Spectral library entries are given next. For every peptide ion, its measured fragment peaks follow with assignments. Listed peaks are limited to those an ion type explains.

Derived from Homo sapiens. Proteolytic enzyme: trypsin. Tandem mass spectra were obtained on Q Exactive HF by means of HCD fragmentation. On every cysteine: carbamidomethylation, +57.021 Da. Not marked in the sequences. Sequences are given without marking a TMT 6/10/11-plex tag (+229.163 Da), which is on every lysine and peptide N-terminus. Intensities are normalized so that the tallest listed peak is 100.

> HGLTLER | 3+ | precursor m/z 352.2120
110.0716 (I=47) [immonium H]
112.0872 (I=4) [immonium R-NH3]
157.1083 (I=4) [y1-H2O]
158.0924 (I=11) [y1-NH3]
175.1190 (I=56) [y1]
184.1182 (I=100) [b1^2+]
187.1441 (I=21) [internal LT-CO]
197.1283 (I=4) [internal LT-H2O]
212.6290 (I=8) [b2^2+]
215.1391 (I=15) [internal LT]
230.1703 (I=68) [tag ion]
287.1349 (I=14) [y2-NH3]
304.1613 (I=19) [y2]
339.2335 (I=10) [a1]
367.2289 (I=23) [b1]
417.2456 (I=22) [y3]
424.2502 (I=46) [b2]
509.3397 (I=4) [a3]
518.2933 (I=34) [y4]
537.3346 (I=6) [b3]
Match probability: 0.99

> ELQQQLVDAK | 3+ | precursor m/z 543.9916
230.1701 (I=79) [tag ion]
257.1242 (I=7) [internal QQ]
331.2172 (I=13) [a1]
359.2123 (I=56) [b1]
376.2753 (I=89) [y1]
430.2855 (I=7) [y2-NH3]
444.3016 (I=15) [a2]
447.3124 (I=87) [y2]
454.2858 (I=9) [b2-H2O]
472.2965 (I=99) [b2]
562.3397 (I=75) [y3]
572.3606 (I=13) [a3]
600.3550 (I=100) [b3]
661.4077 (I=37) [y4]
700.4183 (I=11) [a4]
728.4134 (I=44) [b4]
774.4922 (I=12) [y5]
828.4782 (I=8) [a5]
856.4712 (I=35) [b5]
Match probability: 0.99

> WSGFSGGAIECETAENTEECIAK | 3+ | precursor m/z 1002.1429
120.0810 (I=6) [immonium F]
133.0431 (I=16) [immonium C(cam)]
145.0971 (I=4) [internal TA-CO]
173.0921 (I=10) [internal TA]
201.0870 (I=7) [internal AE]
213.0870 (I=11) [internal ET-H2O]
216.0979 (I=10) [internal NT]
230.1701 (I=44) [tag ion]
231.0973 (I=7) [internal ET]
243.1338 (I=6) [internal IE]
262.0856 (I=5) [internal EC-CO]
272.0698 (I=19) [internal EC-H2O]
290.0803 (I=22) [internal EC]
373.1176 (I=20) [internal CET-H2O]
376.2741 (I=44) [y1]
391.1281 (I=8) [internal CET]
416.2505 (I=9) [b1]
447.3129 (I=64) [y2]
503.2832 (I=7) [b2]
560.3050 (I=10) [b3]
560.3983 (I=23) [y3]
679.3788 (I=14) [a4]
707.3730 (I=22) [b4]
720.4294 (I=31) [y4]
766.4105 (I=4) [a5]
794.4052 (I=14) [b5]
831.4614 (I=8) [y5-H2O]
849.4717 (I=24) [y5]
851.4269 (I=11) [b6]
880.4532 (I=6) [a7]
908.4484 (I=53) [b7]
951.4900 (I=29) [a8]
978.5206 (I=14) [y6]
979.4850 (I=100) [b8]
1064.5750 (I=8) [a9]
1079.5627 (I=9) [y7]
1092.5696 (I=41) [b9]
1193.6091 (I=14) [y8]
1221.6127 (I=35) [b10]
1322.6458 (I=6) [y9]
1353.6466 (I=5) [a11]
1381.6422 (I=4) [b11]
Match probability: 0.99